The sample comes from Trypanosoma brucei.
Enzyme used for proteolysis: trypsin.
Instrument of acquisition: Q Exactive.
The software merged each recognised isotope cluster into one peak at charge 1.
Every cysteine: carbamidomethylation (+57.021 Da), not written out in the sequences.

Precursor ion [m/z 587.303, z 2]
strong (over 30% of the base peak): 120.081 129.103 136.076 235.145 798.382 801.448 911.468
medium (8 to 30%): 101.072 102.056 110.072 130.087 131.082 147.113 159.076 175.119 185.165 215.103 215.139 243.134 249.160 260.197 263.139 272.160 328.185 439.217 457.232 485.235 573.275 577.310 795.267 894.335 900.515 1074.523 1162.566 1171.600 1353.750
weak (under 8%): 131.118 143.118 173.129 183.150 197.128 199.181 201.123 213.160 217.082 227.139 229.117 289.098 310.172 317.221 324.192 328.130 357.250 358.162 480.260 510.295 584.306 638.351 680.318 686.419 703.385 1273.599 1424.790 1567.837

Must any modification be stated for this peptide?
No, there is none to report.

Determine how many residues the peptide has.
Peptide length = 9 residues.

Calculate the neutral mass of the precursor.
It comes to 1172.591 Da, via (m/z − 1.00728) × 2.

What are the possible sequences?
1) VYLCQSLYK [99%]

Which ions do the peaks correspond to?
147.113 = y1, 510.295 = y4, 638.351 = y5, 798.382 = y6, 911.468 = y7, 1074.523 = y8, 263.139 = b2, 129.103 = y1-H2O, 130.087 = y1-NH3, 235.145 = a2, 101.072 = imm Q, 136.076 = imm Y

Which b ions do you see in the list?
b2.